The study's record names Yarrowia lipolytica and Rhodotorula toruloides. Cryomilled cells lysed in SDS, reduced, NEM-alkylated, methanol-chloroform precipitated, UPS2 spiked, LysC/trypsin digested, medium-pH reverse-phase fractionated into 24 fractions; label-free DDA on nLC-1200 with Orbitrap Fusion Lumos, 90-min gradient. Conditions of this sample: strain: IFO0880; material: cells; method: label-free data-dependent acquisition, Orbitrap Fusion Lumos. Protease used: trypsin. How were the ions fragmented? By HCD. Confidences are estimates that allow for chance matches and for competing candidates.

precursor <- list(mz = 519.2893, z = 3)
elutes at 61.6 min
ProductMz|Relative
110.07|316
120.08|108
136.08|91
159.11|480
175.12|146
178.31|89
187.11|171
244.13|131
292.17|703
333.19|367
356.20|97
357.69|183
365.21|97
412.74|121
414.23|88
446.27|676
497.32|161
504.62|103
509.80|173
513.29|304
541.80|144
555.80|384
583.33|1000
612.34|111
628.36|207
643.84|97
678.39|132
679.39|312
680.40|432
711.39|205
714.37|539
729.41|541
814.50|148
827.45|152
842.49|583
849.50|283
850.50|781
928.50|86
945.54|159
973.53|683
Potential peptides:
1. LRGGLMTLMHISAR, probability 0.99
PTMs: none | Mass error: -1.7 ppm | Bonds covered: 9 of 13 | Measured neutral mass: 1554.846 Da | Stretches of unproven order: L1-R2, G3-L5, S12-A13
Identified fragments: 175.12 [y1+] | 333.19 [y3+] | 446.27 [y4+] | 583.33 [y5+] | 292.17 [y5++] | 714.37 [y6+] | 357.69 [y6++] | 827.45 [y7+] | 414.23 [y7++] | 928.50 [y8+] | 643.84 [y12++] | 497.32 [b5+] | 628.36 [b6+] | 729.41 [b7+] | 365.21 [b7++] | 842.49 [b8+] | 973.53 [b9+] | 555.80 [b10++] | 612.34 [b11++] | 711.39 [b7-H2O+] | 356.20 [b7-H2O++] | 412.74 [b8-H2O++] | 814.50 [a8+] | 945.54 [a9+] | 513.29 [precursor-H2O+++] | 110.07 [imm. H]